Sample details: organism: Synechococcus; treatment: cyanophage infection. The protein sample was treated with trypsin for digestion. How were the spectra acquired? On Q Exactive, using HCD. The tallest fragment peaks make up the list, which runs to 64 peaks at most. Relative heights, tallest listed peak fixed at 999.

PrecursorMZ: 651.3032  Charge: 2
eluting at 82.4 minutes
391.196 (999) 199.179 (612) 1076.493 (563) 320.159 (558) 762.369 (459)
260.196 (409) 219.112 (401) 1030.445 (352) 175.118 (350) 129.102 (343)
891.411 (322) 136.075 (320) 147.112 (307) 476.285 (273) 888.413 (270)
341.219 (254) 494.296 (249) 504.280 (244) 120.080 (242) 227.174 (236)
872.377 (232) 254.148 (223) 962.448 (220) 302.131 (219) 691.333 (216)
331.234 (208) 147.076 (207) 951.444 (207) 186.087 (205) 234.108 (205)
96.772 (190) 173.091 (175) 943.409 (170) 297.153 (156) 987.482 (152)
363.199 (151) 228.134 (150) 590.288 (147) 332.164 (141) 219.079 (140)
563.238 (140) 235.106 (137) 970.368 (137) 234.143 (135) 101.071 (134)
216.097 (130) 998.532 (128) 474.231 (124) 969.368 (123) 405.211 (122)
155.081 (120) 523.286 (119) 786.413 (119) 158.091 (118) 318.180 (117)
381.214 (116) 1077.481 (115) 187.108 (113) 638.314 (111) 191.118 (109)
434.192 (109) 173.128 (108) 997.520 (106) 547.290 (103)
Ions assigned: 147.112 = y1 +K, 234.143 = y2 +S, 381.214 = y3 +F, 523.286 = y5 +AA, 638.314 = y6 +N(deam), 872.377 = y8 +SM(ox), 943.409 = y9 +A, 1030.445 = y10 +S, 173.091 = b2 +AT, 129.102 = y1-H2O, 363.199 = y3-H2O, 155.081 = b2-H2O, 254.148 = b3-H2O, 120.080 = Imm-F
Sequence: ATVSASM(ox)N(deam)AAFSK (prob. 99%)
Chemical formula: C54H88N14O21S; Calculated monoisotopic mass: 1300.5969 Da; Error: -3.9 ppm; Share of listed intensity explained: 19%; Bond coverage: 9 of 12; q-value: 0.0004; Observed mass: 1300.592 Da; Order taken from the database: A1-T2, S6-M7